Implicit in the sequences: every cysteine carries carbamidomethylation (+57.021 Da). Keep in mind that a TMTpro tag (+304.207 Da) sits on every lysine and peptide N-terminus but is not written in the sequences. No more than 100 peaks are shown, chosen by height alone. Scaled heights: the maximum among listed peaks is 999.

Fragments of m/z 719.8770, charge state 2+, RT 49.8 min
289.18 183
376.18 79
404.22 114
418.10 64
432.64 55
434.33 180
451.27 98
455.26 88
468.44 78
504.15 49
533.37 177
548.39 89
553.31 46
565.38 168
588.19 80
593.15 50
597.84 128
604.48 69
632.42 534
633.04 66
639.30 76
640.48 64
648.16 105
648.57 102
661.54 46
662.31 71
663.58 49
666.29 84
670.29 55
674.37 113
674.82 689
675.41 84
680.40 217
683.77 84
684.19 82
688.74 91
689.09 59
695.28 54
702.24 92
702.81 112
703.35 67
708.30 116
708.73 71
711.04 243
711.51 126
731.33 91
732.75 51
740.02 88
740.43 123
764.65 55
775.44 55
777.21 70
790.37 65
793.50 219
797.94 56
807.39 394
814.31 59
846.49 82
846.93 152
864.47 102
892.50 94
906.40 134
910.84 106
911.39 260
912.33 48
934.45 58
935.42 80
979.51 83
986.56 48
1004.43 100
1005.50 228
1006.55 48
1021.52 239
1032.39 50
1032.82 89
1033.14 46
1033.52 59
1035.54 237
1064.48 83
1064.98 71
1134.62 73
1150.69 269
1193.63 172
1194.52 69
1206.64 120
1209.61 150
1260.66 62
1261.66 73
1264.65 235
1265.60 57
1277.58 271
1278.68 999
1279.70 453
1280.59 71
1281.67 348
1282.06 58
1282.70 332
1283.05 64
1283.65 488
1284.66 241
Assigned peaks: 289.18 y2, 418.10 y3, 807.39 y6, 404.22 y6++, 906.40 y7, 1005.50 y8, 434.33 b1, 533.37 b2, 632.42 b3, 892.50 b5, 1021.52 b6, 1150.69 b7, 1264.65 b8, 790.37 y6-NH3, 604.48 a3, 711.04 parent-H2O++, 1006.55 y8 M+1, 1265.60 b8 M+1
Best hit: EVVPYEENR, 99%
Modifications: only the fixed ones
Chemical formula: C57[13C]7H100N14[15N]2O21
Matched intensity: 24%
Bond coverage: 7 of 8
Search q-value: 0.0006
From protein: Tyrosine-protein phosphatase non-receptor type 14 (PTPN14, Q15678)
Protein positions: 941-949
Organism: Homo sapiens

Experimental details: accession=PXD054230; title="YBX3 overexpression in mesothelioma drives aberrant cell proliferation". The sample was obtained from Homo sapiens. Recorded for this sample: material: cultured cells; mixed conditions: mesothelioma patient-derived cell lines 7T, 8T, 13T and healthy primary control cells. The proteins were cleaved with trypsin. The mass spectrometer used was Orbitrap Fusion Lumos, with CID as the fragmentation method. Fragment masses are of low resolution, good to about 0.5 m/z.